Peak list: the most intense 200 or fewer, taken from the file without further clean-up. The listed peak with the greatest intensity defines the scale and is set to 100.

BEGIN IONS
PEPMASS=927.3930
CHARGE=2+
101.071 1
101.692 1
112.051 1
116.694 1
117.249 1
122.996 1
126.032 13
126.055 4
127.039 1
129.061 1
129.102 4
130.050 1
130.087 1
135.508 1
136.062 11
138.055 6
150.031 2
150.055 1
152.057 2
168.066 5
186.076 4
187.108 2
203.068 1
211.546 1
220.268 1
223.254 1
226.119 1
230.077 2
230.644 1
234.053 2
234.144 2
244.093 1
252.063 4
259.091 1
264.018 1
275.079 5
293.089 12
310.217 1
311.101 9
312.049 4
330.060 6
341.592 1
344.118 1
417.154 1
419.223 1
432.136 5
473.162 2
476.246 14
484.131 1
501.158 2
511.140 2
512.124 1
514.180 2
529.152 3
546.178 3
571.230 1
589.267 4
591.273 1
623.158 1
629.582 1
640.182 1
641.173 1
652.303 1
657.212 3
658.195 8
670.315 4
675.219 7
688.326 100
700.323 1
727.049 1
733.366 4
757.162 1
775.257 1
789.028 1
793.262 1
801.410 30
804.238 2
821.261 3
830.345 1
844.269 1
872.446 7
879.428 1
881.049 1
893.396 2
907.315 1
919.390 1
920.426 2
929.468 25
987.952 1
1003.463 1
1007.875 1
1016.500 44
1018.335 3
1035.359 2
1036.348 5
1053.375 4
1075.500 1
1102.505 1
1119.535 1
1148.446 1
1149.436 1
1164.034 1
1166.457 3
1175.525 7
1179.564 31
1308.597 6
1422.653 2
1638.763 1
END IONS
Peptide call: SDNDNEYSGALPDGGQSK [99%]
Mods: none
Intensity explained: 66%
Backbone bonds with an ion: 13 of 17
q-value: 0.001
Peak annotations:
688.326 y7
1016.500 y11
1179.564 y12
801.410 y8
929.468 y10
476.246 y5
658.195 b6-NH3
872.446 y9
675.219 b6
1308.597 y13
1036.348 b10-NH3
432.136 b4
129.102 y1-H2O
670.315 y7-H2O
1053.375 b10
546.178 b5
529.152 b5-NH3
657.212 b6-H2O
1166.457 b11
821.261 b7-NH3
230.077 internal DN
234.144 y2
1035.359 b10-H2O
473.162 internal NDNE
1422.653 y14
1148.446 b11-H2O
419.223 y4
1149.436 b11-H2O+i
591.273 y6
344.118 internal NDN
244.093 internal NE
203.068 b2
130.087 y1-NH3
101.071 imm(Q)

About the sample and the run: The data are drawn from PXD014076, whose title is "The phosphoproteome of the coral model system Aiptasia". Taxonomy: Exaiptasia diaphana. Sample conditions: material: whole anemones; extract: TiO2 phosphopeptide enrichment after high pH fractionation. Proteins were cut into peptides with trypsin. Fragments with a clear isotope pattern were recalculated as singly charged ions.